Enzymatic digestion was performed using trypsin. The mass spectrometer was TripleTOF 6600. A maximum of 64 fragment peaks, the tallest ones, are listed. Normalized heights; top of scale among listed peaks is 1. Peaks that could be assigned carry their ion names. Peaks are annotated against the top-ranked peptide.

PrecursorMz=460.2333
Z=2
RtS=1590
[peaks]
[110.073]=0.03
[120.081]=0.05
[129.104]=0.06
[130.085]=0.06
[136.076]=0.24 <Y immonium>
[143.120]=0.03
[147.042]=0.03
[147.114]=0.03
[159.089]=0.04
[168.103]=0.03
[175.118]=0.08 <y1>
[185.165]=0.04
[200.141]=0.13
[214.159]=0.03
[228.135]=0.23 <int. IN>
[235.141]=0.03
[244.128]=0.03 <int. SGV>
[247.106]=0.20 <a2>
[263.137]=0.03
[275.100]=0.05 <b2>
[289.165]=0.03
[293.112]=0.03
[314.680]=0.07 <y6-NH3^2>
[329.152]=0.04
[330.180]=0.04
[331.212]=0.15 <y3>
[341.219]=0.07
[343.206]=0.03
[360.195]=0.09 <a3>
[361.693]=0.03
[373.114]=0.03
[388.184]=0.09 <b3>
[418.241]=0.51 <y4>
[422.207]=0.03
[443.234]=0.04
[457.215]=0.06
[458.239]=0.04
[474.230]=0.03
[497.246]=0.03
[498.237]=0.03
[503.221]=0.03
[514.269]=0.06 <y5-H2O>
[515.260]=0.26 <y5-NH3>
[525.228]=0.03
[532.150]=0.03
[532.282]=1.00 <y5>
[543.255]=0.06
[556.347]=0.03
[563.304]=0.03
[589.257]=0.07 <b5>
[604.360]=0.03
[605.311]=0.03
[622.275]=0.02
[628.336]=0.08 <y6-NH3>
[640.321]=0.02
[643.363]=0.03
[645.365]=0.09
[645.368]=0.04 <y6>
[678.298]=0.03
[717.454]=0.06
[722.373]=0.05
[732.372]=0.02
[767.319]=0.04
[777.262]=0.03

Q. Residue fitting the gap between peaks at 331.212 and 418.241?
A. Between the peaks lies a gap of 87.029, matching serine (S), for which the residue mass is 87.032.

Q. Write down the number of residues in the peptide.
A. Residues: 8.

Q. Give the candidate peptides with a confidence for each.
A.
1. (pyro)-QYINSGVR (probable)

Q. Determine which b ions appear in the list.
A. b2, b3 and b5.

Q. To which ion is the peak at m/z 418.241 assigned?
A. The peak at m/z 418.241 is assigned to y4, which represents the last 4 residues (SGVR), charge 1+.

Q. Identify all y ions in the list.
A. y1, y3, y4, y5 and y6.